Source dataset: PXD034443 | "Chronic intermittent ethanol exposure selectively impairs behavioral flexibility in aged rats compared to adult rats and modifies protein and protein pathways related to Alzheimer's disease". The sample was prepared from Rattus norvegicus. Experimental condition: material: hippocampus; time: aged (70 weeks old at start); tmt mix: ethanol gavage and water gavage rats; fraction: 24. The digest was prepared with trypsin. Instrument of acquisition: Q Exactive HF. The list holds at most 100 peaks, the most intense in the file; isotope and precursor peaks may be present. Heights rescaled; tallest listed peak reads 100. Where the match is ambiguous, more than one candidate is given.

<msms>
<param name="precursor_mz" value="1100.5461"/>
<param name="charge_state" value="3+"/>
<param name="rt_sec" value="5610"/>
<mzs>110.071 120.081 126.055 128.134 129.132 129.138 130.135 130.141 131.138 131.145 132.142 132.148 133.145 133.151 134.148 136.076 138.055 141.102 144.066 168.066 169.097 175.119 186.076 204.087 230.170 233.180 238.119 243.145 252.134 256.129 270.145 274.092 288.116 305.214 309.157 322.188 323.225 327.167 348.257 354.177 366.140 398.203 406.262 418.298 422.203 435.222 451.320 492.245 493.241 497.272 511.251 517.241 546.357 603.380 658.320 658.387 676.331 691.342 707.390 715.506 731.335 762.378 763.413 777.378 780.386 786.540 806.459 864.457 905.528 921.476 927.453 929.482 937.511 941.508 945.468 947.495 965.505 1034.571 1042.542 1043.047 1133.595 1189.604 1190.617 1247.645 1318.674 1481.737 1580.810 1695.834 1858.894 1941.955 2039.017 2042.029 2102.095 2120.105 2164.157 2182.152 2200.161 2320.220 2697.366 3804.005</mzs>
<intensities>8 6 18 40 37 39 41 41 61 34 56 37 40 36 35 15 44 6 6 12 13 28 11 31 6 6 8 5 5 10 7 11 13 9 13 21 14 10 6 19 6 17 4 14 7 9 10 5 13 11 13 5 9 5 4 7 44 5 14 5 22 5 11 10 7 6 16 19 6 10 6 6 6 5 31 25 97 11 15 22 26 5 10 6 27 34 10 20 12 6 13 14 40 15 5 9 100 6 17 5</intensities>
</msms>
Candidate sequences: {"[TMTpro]-LQGC[Carbamidomethyl]TTPAGQYVDYPASAAVPATPSGPTAF": "99%"}
Modified residues: a TMTpro tag on the N-terminus and carbamidomethylation on C4
Calculated mass: 3298.6141 Da
Share of listed intensity explained: 60%
Backbone bonds with an ion: 18 of 29
Precursor neutral mass: 3298.616 Da
Cleavage: one end was not made by the enzyme
Peak assignments: F immonium 120.081 | reporter 128.134 | reporter 129.132 | reporter 129.138 | reporter 130.135 | reporter 130.141 | reporter 131.138 | reporter 131.145 | reporter 132.142 | reporter 132.148 | reporter 133.145 | reporter 133.151 | reporter 134.148 | Y immonium 136.076 | int(PAS-H2O) 238.119 | int(TPA-H2O) 252.134 | int(PAS) 256.129 | int(TPA) 270.145 | tag ion 305.214 | int(TPAG) 327.167 | int(PAGQ) 354.177 | int(PASAA) 398.203 | b_1 418.298 | y_4 435.222 | y_5 492.245 | int(PASAAV) 497.272 | int(PATPSG) 511.251 | int(PAGQY) 517.241 | b_2 546.357 | b_3 603.380 | y_7-H2O 658.320 | y_7 676.331 | b_4 763.413 | y_8 777.378 | b_5 864.457 | y_10-H2O 927.453 | a_6 937.511 | y_10 945.468 | b_6-H2O 947.495 | b_6 965.505 | b_8 1133.595 | b_9 1190.617 | b_10 1318.674 | b_11 1481.737 | b_12 1580.810 | b_13 1695.834 | b_14 1858.894